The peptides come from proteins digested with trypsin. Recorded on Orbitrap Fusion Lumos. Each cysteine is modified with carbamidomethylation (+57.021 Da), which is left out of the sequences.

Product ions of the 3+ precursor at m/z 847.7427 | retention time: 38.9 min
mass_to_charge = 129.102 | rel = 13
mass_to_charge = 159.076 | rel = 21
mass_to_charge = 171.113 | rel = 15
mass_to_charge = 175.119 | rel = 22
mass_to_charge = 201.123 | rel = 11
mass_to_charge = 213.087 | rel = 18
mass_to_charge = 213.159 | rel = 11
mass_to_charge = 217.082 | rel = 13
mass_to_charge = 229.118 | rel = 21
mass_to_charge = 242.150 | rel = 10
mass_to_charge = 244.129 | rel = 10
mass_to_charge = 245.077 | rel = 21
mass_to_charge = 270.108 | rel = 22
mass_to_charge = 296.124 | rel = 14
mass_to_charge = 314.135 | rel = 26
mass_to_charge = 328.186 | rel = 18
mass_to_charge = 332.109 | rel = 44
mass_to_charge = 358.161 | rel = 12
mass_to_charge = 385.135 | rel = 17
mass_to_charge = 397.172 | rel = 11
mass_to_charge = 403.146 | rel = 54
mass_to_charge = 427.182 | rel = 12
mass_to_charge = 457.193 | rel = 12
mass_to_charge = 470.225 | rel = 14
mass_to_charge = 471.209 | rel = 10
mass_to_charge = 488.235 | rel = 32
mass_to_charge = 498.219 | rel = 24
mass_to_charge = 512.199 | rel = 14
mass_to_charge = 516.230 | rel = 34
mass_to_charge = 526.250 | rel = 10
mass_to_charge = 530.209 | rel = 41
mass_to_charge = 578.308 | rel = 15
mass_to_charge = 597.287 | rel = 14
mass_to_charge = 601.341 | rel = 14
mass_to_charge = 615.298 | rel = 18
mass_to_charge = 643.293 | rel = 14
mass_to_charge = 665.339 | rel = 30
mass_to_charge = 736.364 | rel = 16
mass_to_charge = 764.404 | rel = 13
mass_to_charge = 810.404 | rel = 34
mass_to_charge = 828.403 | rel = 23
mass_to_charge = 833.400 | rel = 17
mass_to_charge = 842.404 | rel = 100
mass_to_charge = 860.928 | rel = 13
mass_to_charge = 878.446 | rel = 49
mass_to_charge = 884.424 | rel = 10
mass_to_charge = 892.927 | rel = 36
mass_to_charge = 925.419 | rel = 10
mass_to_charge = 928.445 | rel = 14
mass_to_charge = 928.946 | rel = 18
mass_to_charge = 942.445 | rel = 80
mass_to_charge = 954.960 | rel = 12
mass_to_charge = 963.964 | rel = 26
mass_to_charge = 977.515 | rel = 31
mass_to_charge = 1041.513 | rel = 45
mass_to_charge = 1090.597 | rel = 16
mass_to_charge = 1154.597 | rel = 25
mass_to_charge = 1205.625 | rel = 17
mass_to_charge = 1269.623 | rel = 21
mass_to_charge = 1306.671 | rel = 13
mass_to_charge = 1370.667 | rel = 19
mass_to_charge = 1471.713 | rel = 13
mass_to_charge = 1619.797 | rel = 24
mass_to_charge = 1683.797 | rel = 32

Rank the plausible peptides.
ASEDLVAATPDTTDLVNYSGAM(+15.99)KR (almost certain, 99%)

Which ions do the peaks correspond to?
mz,ion
159.08,b2
171.11,int(VA)
175.12,y1
201.12,int(DL-CO)
213.09,int(PD)
213.16,int(LV)
217.08,int(SE)
229.12,int(DL)
242.15,int(VAA)
244.13,int(AAT)
245.08,int(ED)
270.11,b3-H2O
296.12,int(TPD-H2O)
314.14,int(TPD)
328.19,int(DLV)
332.11,int(SED)
358.16,int(EDL)
385.14,b4-H2O
403.15,b4
488.24,a5
498.22,b5-H2O
516.23,b5
530.21,int(PDTTD)
578.31,y5
597.29,b6-H2O
601.34,y6-CH4SO
615.30,b6
643.29,int(PDTTDL)
665.34,y6
736.36,y13++
764.40,y7-CH4SO
810.40,y15-CH4SO++
828.40,y7
833.40,y15-H2O++
842.40,y15++
860.93,y16-CH4SO++
878.45,y8-CH4SO
892.93,y16++
925.42,y8-NH3
928.45,y17++
928.95,y17++ isotope
942.45,y8
954.96,y18-H2O++
963.96,y18++
977.52,y9-CH4SO
1041.51,y9
1090.60,y10-CH4SO
1154.60,y10
1205.63,y11-CH4SO
1269.62,y11
1306.67,y12-CH4SO
1370.67,y12
1471.71,y13
1619.80,y15-CH4SO
1683.80,y15

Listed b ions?
b2, b4, b5 and b6.